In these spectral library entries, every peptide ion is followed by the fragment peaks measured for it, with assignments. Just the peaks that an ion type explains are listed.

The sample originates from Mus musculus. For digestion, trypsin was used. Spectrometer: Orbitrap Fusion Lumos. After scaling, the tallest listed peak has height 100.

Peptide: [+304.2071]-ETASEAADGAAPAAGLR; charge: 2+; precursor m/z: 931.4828
175.119 (11) = y1
240.134 (4) = AAP internal
305.214 (12) = intact tag
345.224 (4) = y3
406.262 (11) = a1
410.238 (4) = PAAGL internal
434.257 (71) = b1
535.305 (9) = b2
567.325 (9) = y6-17
584.350 (11) = y6
606.342 (10) = b3
655.388 (6) = y7
693.373 (4) = b4
726.430 (3) = y8
783.446 (100) = y9
822.419 (6) = b5
893.456 (7) = b6
898.476 (7) = y10
922.476 (5) = precursor-18^2
964.490 (4) = b7
969.510 (5) = y11
1040.547 (12) = y12
1079.516 (13) = b8
1136.541 (4) = b9
1169.595 (4) = y13
1207.573 (8) = b10
1256.624 (11) = y14
1278.608 (6) = b11
1327.658 (7) = y15
1428.710 (17) = y16
1687.832 (5) = b16
Confidence in the match: 99%